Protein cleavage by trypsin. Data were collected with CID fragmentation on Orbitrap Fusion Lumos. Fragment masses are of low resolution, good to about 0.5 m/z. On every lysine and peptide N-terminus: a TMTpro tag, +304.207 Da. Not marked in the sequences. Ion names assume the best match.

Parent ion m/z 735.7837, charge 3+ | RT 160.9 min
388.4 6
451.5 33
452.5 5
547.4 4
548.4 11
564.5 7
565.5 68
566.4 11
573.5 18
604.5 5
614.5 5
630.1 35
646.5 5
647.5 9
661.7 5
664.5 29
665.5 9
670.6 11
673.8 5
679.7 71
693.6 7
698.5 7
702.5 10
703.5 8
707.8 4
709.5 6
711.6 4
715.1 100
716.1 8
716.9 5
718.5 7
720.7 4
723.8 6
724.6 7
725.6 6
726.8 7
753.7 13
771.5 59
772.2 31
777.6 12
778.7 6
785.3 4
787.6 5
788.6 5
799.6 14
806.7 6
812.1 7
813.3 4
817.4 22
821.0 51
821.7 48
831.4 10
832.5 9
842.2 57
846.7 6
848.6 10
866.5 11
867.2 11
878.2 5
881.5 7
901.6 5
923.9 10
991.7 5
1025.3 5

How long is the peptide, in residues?
The peptide has 14 residues.

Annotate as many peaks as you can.
715.1 [b10++], 679.7 [b9++], 565.5 [y2], 771.5 [b11++], 821.0 [b12++], 630.1 [b8++], 451.5 [y1], 664.5 [y3], 573.5 [b7++], 777.6 [y4], 566.4 [y2 13C], 548.4 [y2-NH3], 670.6 [b9-H2O++], 848.6 [y5], 665.5 [y3 13C], 647.5 [a3 or y3-NH3], 778.7 [y4 13C], 452.5 [y1 13C], 788.6 [b4], 901.6 [b5], 646.5 [y3-H2O], 547.4 [y2-H2O]

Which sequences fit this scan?
EQLLLDELVALVNK 99%